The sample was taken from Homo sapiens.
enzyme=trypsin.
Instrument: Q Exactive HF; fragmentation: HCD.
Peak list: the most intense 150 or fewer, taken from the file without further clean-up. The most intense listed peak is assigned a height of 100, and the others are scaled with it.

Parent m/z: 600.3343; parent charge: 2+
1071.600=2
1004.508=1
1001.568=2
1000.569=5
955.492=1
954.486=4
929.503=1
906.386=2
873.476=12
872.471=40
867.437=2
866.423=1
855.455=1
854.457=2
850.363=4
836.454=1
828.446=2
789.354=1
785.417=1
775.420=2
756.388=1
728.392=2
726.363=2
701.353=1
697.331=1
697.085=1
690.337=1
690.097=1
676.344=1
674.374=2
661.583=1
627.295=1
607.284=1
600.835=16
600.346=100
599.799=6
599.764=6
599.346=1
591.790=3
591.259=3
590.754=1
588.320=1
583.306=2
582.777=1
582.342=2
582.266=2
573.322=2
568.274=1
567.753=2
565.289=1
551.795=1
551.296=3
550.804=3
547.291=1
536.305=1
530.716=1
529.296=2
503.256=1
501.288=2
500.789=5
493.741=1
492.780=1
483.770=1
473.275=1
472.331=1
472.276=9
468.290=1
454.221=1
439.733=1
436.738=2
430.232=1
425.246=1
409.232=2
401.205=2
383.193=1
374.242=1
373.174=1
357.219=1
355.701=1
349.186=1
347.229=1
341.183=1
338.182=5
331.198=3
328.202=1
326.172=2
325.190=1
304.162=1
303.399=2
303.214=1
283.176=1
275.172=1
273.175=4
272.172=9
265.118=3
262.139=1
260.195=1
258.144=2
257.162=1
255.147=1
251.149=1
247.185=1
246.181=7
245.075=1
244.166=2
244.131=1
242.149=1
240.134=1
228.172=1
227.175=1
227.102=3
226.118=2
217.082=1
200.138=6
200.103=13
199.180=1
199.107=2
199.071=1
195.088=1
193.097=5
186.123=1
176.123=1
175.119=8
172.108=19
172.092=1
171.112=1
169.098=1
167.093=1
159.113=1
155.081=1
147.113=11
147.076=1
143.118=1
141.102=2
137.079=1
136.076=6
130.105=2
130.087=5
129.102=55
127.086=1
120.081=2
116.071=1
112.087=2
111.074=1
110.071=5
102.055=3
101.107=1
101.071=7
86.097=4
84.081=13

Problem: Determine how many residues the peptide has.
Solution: A total of 11 residues.

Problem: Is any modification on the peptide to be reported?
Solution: Yes, namely carbamidomethylation on the N-terminus.

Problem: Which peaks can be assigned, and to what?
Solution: 84.081 = immonium K-NH3; 101.071 = a1+; 101.107 = immonium K; 102.055 = immonium E; 129.102 = y1-H2O+; 130.087 = y1-NH3+; 130.105 = y1-H2O+ isotope; 147.113 = y1+; 172.108 = a2+; 200.103 = b2+; 228.172 = y2-H2O+; 246.181 = y2+; 247.185 = y2+ isotope; 326.172 = PEV internal; 328.202 = b3+; 357.219 = y3-H2O+; 401.205 = PTTT internal; 425.246 = b4+; 436.738 = y8++; 472.276 = y4+; 473.275 = y4+ isotope; 500.789 = y9++; 501.288 = y9++ isotope; 536.305 = y10++; 573.322 = y5+; 627.295 = PTTTPE internal; 674.374 = y6+; 728.392 = b7+; 775.420 = y7+; 854.457 = y8-H2O+; 855.455 = y8-H2O+ isotope; 872.471 = y8+; 873.476 = y8+ isotope; 954.486 = b9+; 955.492 = b9+ isotope; 1000.569 = y9+; 1001.568 = y9+ isotope; 1071.600 = y10+

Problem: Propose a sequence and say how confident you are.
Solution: (+57.02)-AAKPTTTPEVK (probable)